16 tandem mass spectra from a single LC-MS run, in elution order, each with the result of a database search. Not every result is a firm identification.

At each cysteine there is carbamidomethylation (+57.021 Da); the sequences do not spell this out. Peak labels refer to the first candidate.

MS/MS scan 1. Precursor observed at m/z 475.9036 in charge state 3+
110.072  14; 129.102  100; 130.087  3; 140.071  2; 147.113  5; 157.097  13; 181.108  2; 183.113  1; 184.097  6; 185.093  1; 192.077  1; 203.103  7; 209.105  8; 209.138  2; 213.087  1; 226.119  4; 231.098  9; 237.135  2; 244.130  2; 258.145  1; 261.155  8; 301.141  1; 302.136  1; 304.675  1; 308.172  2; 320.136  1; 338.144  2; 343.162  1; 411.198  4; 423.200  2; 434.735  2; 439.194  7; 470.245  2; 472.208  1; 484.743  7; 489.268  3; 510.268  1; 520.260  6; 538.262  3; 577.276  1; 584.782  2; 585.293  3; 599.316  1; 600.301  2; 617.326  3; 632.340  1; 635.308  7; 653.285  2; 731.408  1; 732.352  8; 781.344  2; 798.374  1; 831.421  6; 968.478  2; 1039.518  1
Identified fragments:
147.113,y1
261.155,y2
489.268,y3
617.326,y4
732.352,y5
831.421,y6
968.478,y7
484.743,y7(2+)
1039.518,y8
520.260,y8(2+)
584.782,y9(2+)
635.308,y10(2+)
157.097,b2
258.145,b3
130.087,y1-17
244.130,y2-17
599.316,y4-18
600.301,y4-17
577.276,b6-18
129.102,a2
181.108,AH-28 internal
203.103,TE-28 internal
209.105,AH internal
209.138,HV-28 internal
213.087,TE-18 internal
231.098,TE internal
237.135,HV internal
302.136,TEA internal
308.172,AHV internal
320.136,EAH-18 internal
338.144,EAH internal
343.162,K(succ)N internal
423.200,AHVD internal
439.194,TEAH internal
110.072,Imm-H
Match: GVTEAHVDQK(succ)NK (prob. 0.99)
Chemical formula: C59H96N18O23
Protein match: Glutamine amidotransferase-like class 1 domain-containing protein 3, mitochondrial (Gatd3, Q9D172)
Position in protein: 222-233
Protein's organism: Mus musculus

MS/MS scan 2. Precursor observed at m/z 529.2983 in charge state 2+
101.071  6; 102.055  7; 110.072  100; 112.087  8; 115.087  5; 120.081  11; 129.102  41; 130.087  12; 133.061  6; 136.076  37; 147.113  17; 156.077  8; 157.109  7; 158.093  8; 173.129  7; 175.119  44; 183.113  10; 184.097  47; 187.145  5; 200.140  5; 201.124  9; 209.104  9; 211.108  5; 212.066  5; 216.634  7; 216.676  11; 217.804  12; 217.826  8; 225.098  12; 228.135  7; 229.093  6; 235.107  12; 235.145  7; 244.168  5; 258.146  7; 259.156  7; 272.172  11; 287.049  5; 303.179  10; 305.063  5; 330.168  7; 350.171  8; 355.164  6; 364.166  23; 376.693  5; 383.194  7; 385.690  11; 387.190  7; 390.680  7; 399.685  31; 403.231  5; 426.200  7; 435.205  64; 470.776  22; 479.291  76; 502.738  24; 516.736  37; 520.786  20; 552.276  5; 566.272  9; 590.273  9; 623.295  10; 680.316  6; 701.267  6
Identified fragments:
175.119,y1
157.109,y1-18
158.093,y1-17
376.693,b5-18(2+)
520.786,precursor-17(2+)
110.072,Imm-H
112.087,Imm-R-17
120.081,Imm-F
Match: RFHK(succ)TLR (prob. 0.60)

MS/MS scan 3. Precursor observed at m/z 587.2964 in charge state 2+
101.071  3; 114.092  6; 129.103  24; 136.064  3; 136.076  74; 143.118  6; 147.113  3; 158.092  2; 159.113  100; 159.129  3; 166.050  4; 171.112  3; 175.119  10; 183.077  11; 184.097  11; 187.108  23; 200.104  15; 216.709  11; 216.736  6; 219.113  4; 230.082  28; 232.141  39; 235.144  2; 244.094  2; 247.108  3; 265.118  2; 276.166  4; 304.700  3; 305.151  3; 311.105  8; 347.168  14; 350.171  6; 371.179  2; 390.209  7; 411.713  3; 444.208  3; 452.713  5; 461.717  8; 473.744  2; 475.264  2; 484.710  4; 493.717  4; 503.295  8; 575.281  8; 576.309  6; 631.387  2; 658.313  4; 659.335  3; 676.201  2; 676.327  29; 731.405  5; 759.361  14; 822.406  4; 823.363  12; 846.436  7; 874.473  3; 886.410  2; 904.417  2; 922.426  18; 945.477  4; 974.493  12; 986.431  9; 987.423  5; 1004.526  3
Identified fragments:
175.119,y1
276.166,y2
390.209,y3
503.295,y4
731.405,y5
846.436,y6
974.493,y7
200.104,b2
158.092,y1-17
183.077,b2-17
101.071,Imm-Q
Match: AQQDK(succ)LNTR (prob. 0.90)
Chemical formula: C47H80N16O19
Protein match: Spectrin beta chain, non-erythrocytic 1 (Sptbn1, Q62261)
Position in protein: 928-936
Protein's organism: Mus musculus

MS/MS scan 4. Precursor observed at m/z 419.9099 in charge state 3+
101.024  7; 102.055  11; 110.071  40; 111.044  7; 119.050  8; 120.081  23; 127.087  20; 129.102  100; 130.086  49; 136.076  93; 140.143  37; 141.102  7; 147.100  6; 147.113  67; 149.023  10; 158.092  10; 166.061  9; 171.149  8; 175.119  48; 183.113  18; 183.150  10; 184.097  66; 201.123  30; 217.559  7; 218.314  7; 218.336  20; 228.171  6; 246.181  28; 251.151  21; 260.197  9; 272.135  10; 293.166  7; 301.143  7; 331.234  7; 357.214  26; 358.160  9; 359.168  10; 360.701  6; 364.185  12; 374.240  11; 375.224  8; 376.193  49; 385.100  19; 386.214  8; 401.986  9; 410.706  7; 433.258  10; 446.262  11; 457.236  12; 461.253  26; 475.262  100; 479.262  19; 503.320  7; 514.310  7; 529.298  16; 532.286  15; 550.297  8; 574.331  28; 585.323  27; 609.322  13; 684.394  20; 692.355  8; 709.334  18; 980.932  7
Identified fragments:
175.119,y1
376.193,y3
475.262,y4
574.331,y5
228.171,b2
357.214,b3
585.323,b4
293.166,b4(2+)
684.394,b5
158.092,y1-17
272.135,y2-17
359.168,y3-17
433.258,b7-17(2+)
102.055,Imm-E
Match: KVEK(succ)VVVSNR (prob. 0.99)
Chemical formula: C54H96N16O18
Protein match: Heat shock protein HSP 90-alpha (Hsp90aa1, P07901)
Position in protein: 583-592
Protein's organism: Mus musculus

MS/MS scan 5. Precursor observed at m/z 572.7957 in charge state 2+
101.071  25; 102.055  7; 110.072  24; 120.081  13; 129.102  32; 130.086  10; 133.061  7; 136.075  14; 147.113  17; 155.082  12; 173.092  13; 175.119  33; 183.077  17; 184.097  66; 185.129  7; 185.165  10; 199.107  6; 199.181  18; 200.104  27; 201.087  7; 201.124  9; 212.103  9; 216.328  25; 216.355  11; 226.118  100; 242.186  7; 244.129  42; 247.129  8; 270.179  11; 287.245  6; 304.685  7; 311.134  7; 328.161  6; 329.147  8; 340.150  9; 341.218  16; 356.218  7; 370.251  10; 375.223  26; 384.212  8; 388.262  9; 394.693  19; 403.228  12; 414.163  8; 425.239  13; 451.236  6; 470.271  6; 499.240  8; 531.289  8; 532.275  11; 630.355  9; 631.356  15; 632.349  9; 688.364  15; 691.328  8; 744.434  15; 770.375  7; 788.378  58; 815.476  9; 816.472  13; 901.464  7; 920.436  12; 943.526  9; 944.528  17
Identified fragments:
147.113,y1
375.223,y2
691.328,y5
788.378,y6
394.693,y6(2+)
901.464,y7
451.236,y7(2+)
244.129,b3
770.375,b8
129.102,y1-18
130.086,y1-17
226.118,b3-18
414.163,PNSD internal
Match: GSVLPNSDK(succ)K (prob. 0.98)
Chemical formula: C48H81N13O19
Protein match: Sterol carrier protein 2 (Scp2, P32020)
Position in protein: 483-492
Protein's organism: Mus musculus

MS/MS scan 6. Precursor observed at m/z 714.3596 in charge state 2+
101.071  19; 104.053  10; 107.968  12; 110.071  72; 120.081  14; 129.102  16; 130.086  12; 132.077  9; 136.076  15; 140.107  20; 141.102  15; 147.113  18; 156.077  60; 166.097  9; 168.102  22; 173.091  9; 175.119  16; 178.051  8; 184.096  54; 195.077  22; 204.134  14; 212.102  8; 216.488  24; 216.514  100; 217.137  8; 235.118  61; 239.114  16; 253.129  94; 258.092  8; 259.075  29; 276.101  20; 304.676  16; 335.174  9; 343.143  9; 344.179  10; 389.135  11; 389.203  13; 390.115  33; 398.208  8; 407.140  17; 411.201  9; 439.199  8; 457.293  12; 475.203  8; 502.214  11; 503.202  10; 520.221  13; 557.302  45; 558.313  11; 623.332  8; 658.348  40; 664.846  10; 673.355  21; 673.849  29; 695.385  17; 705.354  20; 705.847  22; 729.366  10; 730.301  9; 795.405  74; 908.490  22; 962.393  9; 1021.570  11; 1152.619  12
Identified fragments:
175.119,y1
557.302,y4
658.348,y5
795.405,y6
398.208,y6(2+)
908.490,y7
1021.570,y8
1152.619,y9
276.101,b2
407.140,b3
520.221,b4
389.203,y6-18(2+)
212.102,b2-64
258.092,b2-18
259.075,b2-17
343.143,b3-64
389.135,b3-18
390.115,b3-17
502.214,b4-18
503.202,b4-17
101.071,a1
705.354,precursor-18(2+)
705.847,precursor-17(2+)
104.053,Imm-M
110.071,Imm-H
Match: QM(ox)MLIHTPK(succ)GR (prob. 0.99)
Chemical formula: C60H102N18O18S2

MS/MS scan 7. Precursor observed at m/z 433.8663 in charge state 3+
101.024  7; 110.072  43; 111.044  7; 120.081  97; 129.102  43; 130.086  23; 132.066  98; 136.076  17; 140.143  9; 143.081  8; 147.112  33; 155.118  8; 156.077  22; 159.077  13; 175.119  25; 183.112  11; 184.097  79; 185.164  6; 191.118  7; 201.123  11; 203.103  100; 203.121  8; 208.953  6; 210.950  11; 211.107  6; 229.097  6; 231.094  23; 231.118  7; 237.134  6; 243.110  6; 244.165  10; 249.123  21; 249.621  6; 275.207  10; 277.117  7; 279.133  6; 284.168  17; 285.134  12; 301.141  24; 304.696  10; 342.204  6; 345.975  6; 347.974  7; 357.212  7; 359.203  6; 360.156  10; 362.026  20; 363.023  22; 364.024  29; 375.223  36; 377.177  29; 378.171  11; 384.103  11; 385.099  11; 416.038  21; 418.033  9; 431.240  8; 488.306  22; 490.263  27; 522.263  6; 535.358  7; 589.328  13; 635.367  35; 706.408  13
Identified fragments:
147.112,y1
284.168,y2
431.240,y3
360.156,b2
129.102,y1-18
130.086,y1-17
201.123,a1
110.072,Imm-H
120.081,Imm-F
Match: K(succ)MM(ox)TGGFFHK (prob. 0.80) / K(succ)M(ox)MTGGFFHK (prob. 0.10)
Protein match: 4-aminobutyrate aminotransferase, mitochondrial (Abat, P61922)
Position in protein: 358-367
Protein's organism: Mus musculus

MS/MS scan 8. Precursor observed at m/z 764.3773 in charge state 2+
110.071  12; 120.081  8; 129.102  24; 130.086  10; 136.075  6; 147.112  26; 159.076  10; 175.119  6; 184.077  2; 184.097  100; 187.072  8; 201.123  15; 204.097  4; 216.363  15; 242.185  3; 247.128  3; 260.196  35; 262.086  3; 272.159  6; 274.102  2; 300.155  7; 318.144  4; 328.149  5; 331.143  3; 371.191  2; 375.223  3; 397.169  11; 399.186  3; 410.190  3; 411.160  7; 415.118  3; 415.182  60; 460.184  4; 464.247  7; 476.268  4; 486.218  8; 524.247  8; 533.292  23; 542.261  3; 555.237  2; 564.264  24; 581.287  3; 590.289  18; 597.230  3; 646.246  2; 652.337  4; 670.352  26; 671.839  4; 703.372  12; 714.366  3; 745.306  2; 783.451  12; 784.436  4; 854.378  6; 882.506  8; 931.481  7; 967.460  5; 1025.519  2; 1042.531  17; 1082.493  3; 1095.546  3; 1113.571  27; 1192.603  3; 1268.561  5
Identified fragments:
147.112,y1
260.196,y2
375.223,y3
476.268,y4
533.292,y5
670.352,y6
882.506,y8
1042.531,y9
1113.571,y10
187.072,b2
415.182,b3
486.218,b4
646.246,b5
745.306,b6
1268.561,b11
129.102,y1-18
130.086,y1-17
242.185,y2-18
652.337,y6-18
1025.519,y9-17
1095.546,y10-18
397.169,b3-18
159.076,a2
272.159,AK(succ)-28 internal
274.102,GTD internal
300.155,AK(succ) internal
331.143,ACV internal
371.191,AK(succ)A internal
411.160,HGTD internal
460.184,K(succ)AC internal
110.071,Imm-H
Match: DAK(succ)ACVIHGTDLK (prob. 0.99)
Chemical formula: C64H106N18O23S
Protein match: Sodium/potassium-transporting ATPase subunit alpha-3 (Atp1a3, Q6PIC6)
Position in protein: 649-661
Protein's organism: Mus musculus

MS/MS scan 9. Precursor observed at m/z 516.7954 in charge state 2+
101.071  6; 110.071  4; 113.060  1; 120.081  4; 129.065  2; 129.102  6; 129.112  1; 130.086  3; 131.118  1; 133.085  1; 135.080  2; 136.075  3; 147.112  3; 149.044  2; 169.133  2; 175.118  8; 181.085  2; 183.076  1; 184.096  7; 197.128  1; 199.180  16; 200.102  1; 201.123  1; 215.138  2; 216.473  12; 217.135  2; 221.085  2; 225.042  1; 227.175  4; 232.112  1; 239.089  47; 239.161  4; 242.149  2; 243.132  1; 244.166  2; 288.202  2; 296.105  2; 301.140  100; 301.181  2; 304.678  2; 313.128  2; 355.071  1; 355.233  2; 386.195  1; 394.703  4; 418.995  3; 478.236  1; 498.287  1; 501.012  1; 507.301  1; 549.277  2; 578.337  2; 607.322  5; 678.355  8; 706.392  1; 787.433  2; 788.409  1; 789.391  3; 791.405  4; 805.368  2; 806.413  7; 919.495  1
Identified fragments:
175.118,y1
607.322,y4
678.355,y5
806.413,y6
919.495,y7
227.175,b2
355.233,b3
789.391,y6-17
199.180,a2
101.071,Imm-Q
120.081,Imm-F
129.112,Imm-R
Match: ILQAGFK(succ)R (prob. 0.99)
Chemical formula: C47H77N13O13
Protein match: Microtubule-associated protein RP/EB family member 1 (Mapre1, Q61166)
Position in protein: 77-84
Protein's organism: Mus musculus

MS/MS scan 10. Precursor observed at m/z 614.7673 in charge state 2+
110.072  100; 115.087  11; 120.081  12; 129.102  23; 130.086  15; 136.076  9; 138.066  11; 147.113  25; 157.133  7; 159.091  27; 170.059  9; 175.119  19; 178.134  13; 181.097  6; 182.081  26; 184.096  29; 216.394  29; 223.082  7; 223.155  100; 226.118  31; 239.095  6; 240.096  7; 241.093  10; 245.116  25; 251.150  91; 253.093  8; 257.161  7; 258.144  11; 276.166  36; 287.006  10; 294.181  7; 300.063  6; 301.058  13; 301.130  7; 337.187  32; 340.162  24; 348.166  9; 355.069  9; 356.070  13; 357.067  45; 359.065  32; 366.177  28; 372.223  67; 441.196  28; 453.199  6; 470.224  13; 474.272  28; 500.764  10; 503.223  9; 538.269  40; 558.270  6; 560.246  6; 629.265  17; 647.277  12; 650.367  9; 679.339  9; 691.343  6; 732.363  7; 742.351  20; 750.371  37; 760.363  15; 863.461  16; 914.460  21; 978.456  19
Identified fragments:
175.119,y1
276.166,y2
538.269,y4
978.456,y7-64
120.081,Imm-F
159.091,Imm-W
Match: WK(succ)M(ox)EFDTR (prob. 0.90)
Chemical formula: C54H77N13O18S
Protein match: NADH dehydrogenase [ubiquinone] iron-sulfur protein 4, mitochondrial (Ndufs4, Q9CXZ1)
Position in protein: 97-104
Protein's organism: Mus musculus

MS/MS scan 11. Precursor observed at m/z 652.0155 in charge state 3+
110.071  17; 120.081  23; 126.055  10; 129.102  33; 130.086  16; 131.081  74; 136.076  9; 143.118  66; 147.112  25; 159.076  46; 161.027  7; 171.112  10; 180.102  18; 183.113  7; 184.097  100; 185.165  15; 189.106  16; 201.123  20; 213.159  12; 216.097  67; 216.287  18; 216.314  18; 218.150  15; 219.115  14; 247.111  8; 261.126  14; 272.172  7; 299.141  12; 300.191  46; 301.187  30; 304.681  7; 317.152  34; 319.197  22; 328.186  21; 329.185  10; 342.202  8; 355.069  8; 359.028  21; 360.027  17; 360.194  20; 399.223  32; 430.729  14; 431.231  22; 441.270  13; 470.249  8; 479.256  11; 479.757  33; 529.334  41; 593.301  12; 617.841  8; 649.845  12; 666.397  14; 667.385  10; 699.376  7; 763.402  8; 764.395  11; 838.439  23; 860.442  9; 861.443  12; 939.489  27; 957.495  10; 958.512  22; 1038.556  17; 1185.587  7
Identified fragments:
147.112,y1
218.150,y2
319.197,y3
529.334,y5
666.397,y6
838.439,y8
939.489,y9
470.249,y9(2+)
1038.556,y10
1185.587,y11
593.301,y11(2+)
649.845,y12(2+)
699.376,y13(2+)
159.076,b2
216.097,b3
329.185,b4
129.102,y1-18
130.086,y1-17
201.123,y2-17
301.187,y3-18
763.402,y7-18
764.395,y7-17
617.841,y12-64(2+)
860.442,b16-17(2+)
131.081,a2
143.118,GI-28 internal
171.112,GI internal
185.165,VI-28 internal
213.159,VI internal
219.115,M(ox)V-28 internal
247.111,M(ox)V internal
261.126,IM(ox) internal
300.191,K(succ)V-28 internal
328.186,K(succ)V internal
342.202,IK(succ) internal
360.194,VIM(ox) internal
399.223,GIK(succ) internal
441.270,IK(succ)V internal
110.071,Imm-H
Match: SAGIK(succ)VIM(ox)VTGDHPITAK (prob. 0.99)
Chemical formula: C85H144N22O28S

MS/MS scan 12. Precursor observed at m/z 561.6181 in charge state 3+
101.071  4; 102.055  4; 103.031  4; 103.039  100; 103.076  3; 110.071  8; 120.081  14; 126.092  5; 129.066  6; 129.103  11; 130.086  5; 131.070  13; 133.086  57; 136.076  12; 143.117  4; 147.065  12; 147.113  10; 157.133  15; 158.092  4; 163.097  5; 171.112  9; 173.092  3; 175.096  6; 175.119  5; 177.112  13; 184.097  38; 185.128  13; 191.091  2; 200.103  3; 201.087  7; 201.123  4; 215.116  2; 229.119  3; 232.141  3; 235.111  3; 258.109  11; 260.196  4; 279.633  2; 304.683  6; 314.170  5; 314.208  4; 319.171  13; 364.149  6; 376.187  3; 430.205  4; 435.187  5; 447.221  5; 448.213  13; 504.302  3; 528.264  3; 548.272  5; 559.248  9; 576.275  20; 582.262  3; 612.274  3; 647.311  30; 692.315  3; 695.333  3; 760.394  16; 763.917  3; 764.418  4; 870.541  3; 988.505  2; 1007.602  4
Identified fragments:
175.119,y1
232.141,y2
319.171,y3
448.213,y4
576.275,y5
647.311,y6
760.394,y7
988.505,y8
185.128,b2
314.170,b3
548.272,b5
695.333,b6
158.092,y1-17
215.116,y2-17
430.205,y4-18
559.248,y5-17
279.633,y5-18(2+)
157.133,a2
364.149,AEY internal
435.187,AEYA internal
447.221,AFK(succ) internal
101.071,Imm-Q
102.055,Imm-E
120.081,Imm-F
136.076,Imm-Y
Match: IAEYAFK(succ)LAQESGR (prob. 0.99)
Chemical formula: C75H115N19O25
Protein match: Isocitrate dehydrogenase [NAD] subunit gamma 1, mitochondrial (Idh3g, P70404)
Position in protein: 200-213
Protein's organism: Mus musculus

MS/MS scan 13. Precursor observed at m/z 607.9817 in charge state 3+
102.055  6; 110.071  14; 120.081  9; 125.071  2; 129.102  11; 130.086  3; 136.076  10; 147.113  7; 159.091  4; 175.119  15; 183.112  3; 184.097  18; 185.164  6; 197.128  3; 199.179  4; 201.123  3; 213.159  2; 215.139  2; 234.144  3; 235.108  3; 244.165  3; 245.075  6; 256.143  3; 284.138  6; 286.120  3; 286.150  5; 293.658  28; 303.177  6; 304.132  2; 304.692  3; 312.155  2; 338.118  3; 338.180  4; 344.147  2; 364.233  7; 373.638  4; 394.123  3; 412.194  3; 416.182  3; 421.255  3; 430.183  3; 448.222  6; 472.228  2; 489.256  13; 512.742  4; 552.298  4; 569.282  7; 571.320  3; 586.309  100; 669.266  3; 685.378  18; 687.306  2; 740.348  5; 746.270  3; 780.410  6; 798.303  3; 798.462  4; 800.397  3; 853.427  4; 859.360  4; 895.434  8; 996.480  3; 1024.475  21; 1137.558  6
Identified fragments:
175.119,y1
303.177,y2
489.256,y3
586.309,y4
293.658,y4(2+)
685.378,y5
798.462,y6
364.233,b3
421.255,b4
552.298,b5
780.410,b6
895.434,b7
448.222,b7(2+)
1024.475,b8
512.742,b8(2+)
1137.558,b9
569.282,b9(2+)
286.150,y2-17
472.228,y3-17
199.179,a2
996.480,a8
185.164,IV-28 internal
197.128,VP internal
213.159,IV internal
245.075,DE internal
256.143,PW-28 internal
284.138,PW internal
344.147,K(succ)D internal
412.194,PWQ internal
102.055,Imm-E
110.071,Imm-H
159.091,Imm-W
Match: LLHGMK(succ)DEIVPWQR (prob. 0.99)
Chemical formula: C82H128N22O23S
Protein match: Palmitoyl-protein thioesterase ABHD10, mitochondrial (Abhd10, Q6PE15)
Position in protein: 234-247
Protein's organism: Mus musculus

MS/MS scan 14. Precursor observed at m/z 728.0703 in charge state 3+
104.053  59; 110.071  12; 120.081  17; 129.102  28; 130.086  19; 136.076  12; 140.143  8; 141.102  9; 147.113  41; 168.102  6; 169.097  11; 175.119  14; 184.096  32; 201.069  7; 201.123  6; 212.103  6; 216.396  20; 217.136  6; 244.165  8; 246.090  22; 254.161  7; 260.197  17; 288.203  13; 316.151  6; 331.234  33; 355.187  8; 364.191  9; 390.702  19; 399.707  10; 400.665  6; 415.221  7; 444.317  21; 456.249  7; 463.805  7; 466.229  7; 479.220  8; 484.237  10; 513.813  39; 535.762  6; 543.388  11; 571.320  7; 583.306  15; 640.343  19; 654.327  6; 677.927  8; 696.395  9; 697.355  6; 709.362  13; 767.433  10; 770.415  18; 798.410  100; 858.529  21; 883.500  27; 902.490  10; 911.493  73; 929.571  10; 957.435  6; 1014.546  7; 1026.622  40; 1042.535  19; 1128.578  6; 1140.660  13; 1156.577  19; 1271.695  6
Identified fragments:
147.113,y1
260.197,y2
331.234,y3
444.317,y4
543.388,y5
858.529,y7
929.571,y8
1026.622,y9
513.813,y9(2+)
1140.660,y10
1271.695,y11
254.161,b2
640.343,b6
364.191,b7(2+)
798.410,b8
399.707,b8(2+)
911.493,b9
456.249,b9(2+)
1042.535,b10
1156.577,b11
129.102,y1-18
130.086,y1-17
175.119,b3-18(2+)
709.362,b7-18
355.187,b7-18(2+)
390.702,b8-18(2+)
654.327,b13-17(2+)
697.355,b14-18(2+)
770.415,a8
883.500,a9
1014.546,a10
1128.578,a11
141.102,PA-28 internal
169.097,PA internal
201.123,IS internal
212.103,NP internal
246.090,MN internal
316.151,SK(succ) internal
415.221,SK(succ)V internal
484.237,PASK(succ) internal
583.306,PASK(succ)V internal
696.395,PASK(succ)VI internal
104.053,Imm-M
Match: RPISADSAIMNPASK(succ)VIALK (prob. 0.99)
Chemical formula: C95H164N26O30S

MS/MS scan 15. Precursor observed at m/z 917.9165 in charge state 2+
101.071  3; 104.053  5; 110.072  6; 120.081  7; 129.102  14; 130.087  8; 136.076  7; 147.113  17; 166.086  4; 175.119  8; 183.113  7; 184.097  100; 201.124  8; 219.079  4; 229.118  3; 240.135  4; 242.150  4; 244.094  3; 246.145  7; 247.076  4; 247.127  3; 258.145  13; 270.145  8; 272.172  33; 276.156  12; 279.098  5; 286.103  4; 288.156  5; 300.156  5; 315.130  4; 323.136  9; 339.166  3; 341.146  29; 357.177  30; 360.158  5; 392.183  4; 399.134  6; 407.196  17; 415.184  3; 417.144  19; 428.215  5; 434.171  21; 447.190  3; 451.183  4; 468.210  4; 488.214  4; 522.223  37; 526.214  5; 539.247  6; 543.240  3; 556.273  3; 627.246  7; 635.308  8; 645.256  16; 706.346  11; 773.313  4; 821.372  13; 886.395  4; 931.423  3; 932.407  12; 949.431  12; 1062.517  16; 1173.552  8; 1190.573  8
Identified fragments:
147.113,y1
276.156,y2
407.196,y3
522.223,y4
635.308,y5
706.346,y6
821.372,y7
949.431,y8
1062.517,y9
1190.573,y10
286.103,b3
417.144,b4
645.256,b5
773.313,b6
886.395,b7
129.102,y1-18
130.087,y1-17
258.145,y2-18
931.423,y8-18
932.407,y8-17
1173.552,y10-17
399.134,b4-18
627.246,b5-18
201.124,ID-28 internal
219.079,SM internal
229.118,ID internal
242.150,QI internal
244.094,QD internal
247.076,DM internal
300.156,DAI internal
315.130,QDA internal
357.177,K(succ)Q internal
360.158,MK(succ) internal
415.184,DAID internal
428.215,IQDA internal
447.190,SMK(succ) internal
101.071,Imm-Q
104.053,Imm-M
Match: (pyro)-QSSMK(succ)QIQDAIDMEK (prob. 0.99)
Chemical formula: C75H123N19O30S2
Protein match: ATP synthase peripheral stalk subunit b, mitochondrial (Atp5pb, Q9CQQ7)
Position in protein: 140-154
Protein's organism: Mus musculus

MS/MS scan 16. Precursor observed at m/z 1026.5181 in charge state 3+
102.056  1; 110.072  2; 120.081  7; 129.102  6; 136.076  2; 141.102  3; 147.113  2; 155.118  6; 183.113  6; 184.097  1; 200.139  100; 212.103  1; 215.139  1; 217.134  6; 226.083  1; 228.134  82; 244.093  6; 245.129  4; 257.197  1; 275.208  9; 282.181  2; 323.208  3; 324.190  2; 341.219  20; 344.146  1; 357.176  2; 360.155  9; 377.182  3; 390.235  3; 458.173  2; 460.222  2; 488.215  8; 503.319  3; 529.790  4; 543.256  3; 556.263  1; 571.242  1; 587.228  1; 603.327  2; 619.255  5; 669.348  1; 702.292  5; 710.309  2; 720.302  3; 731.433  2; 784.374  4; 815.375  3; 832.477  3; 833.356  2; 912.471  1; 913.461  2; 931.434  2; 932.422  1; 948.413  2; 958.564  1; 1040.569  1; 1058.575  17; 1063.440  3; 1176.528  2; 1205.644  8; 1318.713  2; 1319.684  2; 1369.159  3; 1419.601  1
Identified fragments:
147.113,y1
275.208,y2
390.235,y3
503.319,y4
731.433,y5
832.477,y6
1058.575,y8
529.790,y8(2+)
1205.644,y9
603.327,y9(2+)
1369.159,y22(2+)
228.134,b2
341.219,b3
129.102,y1-18
257.197,y2-18
1040.569,y8-18
323.208,b3-18
324.190,b3-17
200.139,a2
215.139,TI internal
217.134,PF-28 internal
244.093,DQ internal
245.129,PF internal
344.146,IDD internal
357.176,LNE internal
360.155,PFD internal
488.215,PFDQ internal
556.263,PETK(succ) internal
619.255,PFDQM internal
669.348,PETK(succ)L internal
720.302,PFDQMT internal
784.374,PETK(succ)LD internal
102.056,Imm-E
120.081,Imm-F
Match: NIIPFDQMTIDDLNEIFPETK(succ)LDKK (prob. 0.90)
Chemical formula: C138H217N31O46S
Protein match: ATP synthase peripheral stalk subunit d, mitochondrial (Atp5pd, Q9DCX2)
Position in protein: 124-148
Protein's organism: Mus musculus

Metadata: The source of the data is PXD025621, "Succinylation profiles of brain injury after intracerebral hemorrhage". Sample species: Mus musculus. Brain tissue lysed in urea buffer with nicotinamide and trichostatin A, trypsin-digested, succinyllysine peptides enriched with antibody beads, C18 ZipTip desalting; EASY-nLC 1200 reverse-phase gradient, Q Exactive HF(-X) data-dependent HCD, label-free quantification. Experimental condition: strain: C57BL/6; material: brain tissue; treatment: sham (saline injection); time: 3 days after surgery; extract: succinyllysine-enriched peptides. Proteins were subjected to digestion with trypsin. Spectra from Q Exactive HF, fragmentation method HCD.